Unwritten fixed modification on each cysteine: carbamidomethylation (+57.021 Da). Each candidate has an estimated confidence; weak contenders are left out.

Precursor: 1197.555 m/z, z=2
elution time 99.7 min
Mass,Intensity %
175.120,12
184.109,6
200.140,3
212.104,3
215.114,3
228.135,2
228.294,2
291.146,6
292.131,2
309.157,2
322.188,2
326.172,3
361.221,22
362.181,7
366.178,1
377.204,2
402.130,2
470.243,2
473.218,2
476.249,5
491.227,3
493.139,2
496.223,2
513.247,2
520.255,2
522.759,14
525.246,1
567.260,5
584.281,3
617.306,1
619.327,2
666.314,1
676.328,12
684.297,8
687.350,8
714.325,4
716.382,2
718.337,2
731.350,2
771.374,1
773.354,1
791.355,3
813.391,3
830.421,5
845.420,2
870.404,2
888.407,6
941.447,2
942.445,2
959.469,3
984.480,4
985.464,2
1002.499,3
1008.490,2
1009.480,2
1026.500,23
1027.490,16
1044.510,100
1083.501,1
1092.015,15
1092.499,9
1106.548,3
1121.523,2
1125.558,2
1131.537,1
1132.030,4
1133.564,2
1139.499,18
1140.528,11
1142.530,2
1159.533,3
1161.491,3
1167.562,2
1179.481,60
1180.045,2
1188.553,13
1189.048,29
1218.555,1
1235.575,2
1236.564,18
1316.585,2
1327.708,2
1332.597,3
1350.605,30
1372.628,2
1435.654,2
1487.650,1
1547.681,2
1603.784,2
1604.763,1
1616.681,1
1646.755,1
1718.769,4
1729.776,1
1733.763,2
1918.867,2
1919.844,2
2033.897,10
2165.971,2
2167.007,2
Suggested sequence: NPPGFAFVEFEDPRDAEDSVR
Confidence: near certain
PTMs: none
Chemical formula: C106H152N28O36
Calculated monoisotopic mass: 2393.0924 Da
Share of listed intensity explained: 65%
Cleavages seen: 17 of 20
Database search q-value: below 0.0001
Measured neutral mass: 2393.095 Da
Identified fragments: 175.12 (y1+), 361.22 (y3+), 476.25 (y4+), 676.33 (y6+), 791.36 (y7+), 1044.51 (y9+), 1159.53 (y10+), 1435.65 (y12+), 718.34 (y12++), 941.45 (y16++), 1092.02 (y19++), 1140.53 (y20++), 212.10 (b2+), 309.16 (b3+), 366.18 (b4+), 513.25 (b5+), 584.28 (b6+), 731.35 (b7+), 830.42 (b8+), 959.47 (b9+), 1106.55 (b10+), 1235.58 (b11+), 1350.61 (b12+), 1718.77 (b15+), 1918.87 (b17+), 2033.90 (b18+), 773.35 (y7-H2O+), 1026.50 (y9-H2O+), 1027.49 (y9-NH3+), 1547.68 (y13-NH3+), 2165.97 (y19-NH3+), 1083.50 (y19-NH3++), 1131.54 (y20-H2O++), 1132.03 (y20-NH3++), 291.15 (b3-H2O+), 292.13 (b3-NH3+), 496.22 (b5-NH3+), 567.26 (b6-NH3+), 714.33 (b7-NH3+), 813.39 (b8-NH3+), 942.45 (b9-NH3+), 1218.56 (b11-NH3+), 1332.60 (b12-H2O+), 184.11 (a2+), 1188.55 (precursor-H2O++), 1189.05 (precursor-NH3++), 470.24 (int PPGFA), 520.26 (int PGFAF), 617.31 (int PPGFAF), 619.33 (int PGFAFV), 684.30 (int PRDAED)

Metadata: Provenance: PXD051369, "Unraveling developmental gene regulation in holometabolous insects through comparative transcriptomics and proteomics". The sample originates from Bombyx mori. Experimental condition: material: whole animal; time: pupa, day 3 post-pupation; stage: pupa. Enzyme used for proteolysis: trypsin. Precursors were fragmented using HCD; instrument: Orbitrap Exploris 480.